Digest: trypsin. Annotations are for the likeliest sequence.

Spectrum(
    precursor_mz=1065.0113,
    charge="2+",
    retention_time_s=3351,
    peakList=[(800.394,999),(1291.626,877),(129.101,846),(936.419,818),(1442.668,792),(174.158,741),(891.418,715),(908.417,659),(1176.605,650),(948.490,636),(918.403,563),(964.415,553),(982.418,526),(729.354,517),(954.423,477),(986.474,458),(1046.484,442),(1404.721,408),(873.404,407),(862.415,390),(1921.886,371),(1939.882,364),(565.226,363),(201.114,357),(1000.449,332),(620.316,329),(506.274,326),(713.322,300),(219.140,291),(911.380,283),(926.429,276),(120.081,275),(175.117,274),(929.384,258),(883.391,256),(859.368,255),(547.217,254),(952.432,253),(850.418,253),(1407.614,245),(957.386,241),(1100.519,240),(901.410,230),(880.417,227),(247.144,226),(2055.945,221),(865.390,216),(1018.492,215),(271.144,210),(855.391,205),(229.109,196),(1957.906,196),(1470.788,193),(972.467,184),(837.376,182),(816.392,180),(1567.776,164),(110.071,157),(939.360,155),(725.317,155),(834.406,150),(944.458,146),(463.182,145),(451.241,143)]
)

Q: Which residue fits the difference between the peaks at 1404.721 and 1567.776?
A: The difference is 163.055, which corresponds to tyrosine (Y), residue mass 163.063.

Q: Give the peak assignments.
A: 120.081 F immonium, 175.117 y1, 247.144 b2, 463.182 internal FAED, 506.274 y4, 620.316 y5, 725.317 b6, 948.490 y9, 1046.484 y10-NH3, 1176.605 y11, 1291.626 y12, 1404.721 y13, 1567.776 y14

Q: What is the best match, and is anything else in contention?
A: VFAEDYLDIN[Deamidated]GSAINPYAR
Est. probability: 98%

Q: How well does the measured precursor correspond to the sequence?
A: The computed m/z is 1065.0129; the error is therefore -1.5 ppm.